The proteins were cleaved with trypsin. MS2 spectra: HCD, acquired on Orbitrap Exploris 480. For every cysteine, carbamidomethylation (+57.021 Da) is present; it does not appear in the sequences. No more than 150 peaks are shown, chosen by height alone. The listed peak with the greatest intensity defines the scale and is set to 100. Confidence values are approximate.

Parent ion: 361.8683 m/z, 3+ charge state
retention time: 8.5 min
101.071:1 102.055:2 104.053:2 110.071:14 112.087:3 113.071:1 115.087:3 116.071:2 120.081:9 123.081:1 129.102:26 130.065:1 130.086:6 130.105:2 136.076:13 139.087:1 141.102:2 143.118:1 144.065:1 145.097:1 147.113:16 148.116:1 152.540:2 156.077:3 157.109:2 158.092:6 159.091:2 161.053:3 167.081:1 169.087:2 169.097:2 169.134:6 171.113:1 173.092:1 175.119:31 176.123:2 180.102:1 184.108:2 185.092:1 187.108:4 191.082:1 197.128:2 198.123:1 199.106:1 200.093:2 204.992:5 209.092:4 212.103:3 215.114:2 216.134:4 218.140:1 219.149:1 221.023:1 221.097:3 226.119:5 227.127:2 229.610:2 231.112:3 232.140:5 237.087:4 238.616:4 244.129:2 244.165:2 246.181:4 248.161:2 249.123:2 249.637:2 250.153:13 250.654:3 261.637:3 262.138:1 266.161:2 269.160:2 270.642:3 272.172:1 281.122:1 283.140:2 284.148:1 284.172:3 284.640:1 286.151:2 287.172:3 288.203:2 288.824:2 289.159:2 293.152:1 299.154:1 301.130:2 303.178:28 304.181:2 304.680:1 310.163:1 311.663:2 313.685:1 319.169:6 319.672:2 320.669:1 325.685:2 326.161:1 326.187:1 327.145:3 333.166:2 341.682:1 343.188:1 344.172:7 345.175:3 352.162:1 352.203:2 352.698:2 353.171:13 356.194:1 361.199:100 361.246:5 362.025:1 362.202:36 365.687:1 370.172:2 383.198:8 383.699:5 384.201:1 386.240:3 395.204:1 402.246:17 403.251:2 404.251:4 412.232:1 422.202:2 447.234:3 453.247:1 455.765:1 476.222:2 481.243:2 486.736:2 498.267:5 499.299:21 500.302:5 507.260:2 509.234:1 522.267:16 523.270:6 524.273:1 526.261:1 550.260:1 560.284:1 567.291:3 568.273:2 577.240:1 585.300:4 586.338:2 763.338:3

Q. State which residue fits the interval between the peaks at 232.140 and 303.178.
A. Delta = 71.038; match: alanine (A) (residue mass 71.037).

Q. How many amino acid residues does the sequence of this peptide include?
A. Length: 11 residues.

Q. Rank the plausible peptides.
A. SKAPNSPVAGR
Posterior probability: 99%

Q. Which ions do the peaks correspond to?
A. {"175.119": "y1 +R", "232.140": "y2 +G", "303.178": "y3 +A", "402.246": "y4 +V", "499.299": "y5 +P", "250.153": "y5++", "216.134": "b2 +SK", "287.172": "b3 +A", "498.267": "b5 +PN", "249.637": "b5++", "585.300": "b6 +S", "293.152": "b6++", "341.682": "b7++ +P", "157.109": "y1-H2O", "158.092": "y1-NH3", "215.114": "y2-NH3", "286.151": "y3-NH3", "198.123": "b2-H2O", "199.106": "b2-NH3", "269.160": "b3-H2O", "481.243": "b5-NH3", "567.291": "b6-H2O", "568.273": "b6-NH3", "284.148": "b6-H2O++", "284.640": "b6-NH3++", "333.166": "b7-NH3++", "356.194": "p-NH3+++", "283.140": "int. APN", "370.172": "int. APNS", "112.087": "imm(R-NH3)", "176.123": "y1 isotope", "250.654": "y5++ isotope", "304.181": "y3 isotope", "403.251": "y4 isotope", "500.302": "y5 isotope"}

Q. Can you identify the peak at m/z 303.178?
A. At m/z 303.178: y3, corresponding to the last 3 residues (AGR), charge 1+.

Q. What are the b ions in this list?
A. b2, b3, b5, b6 and b7.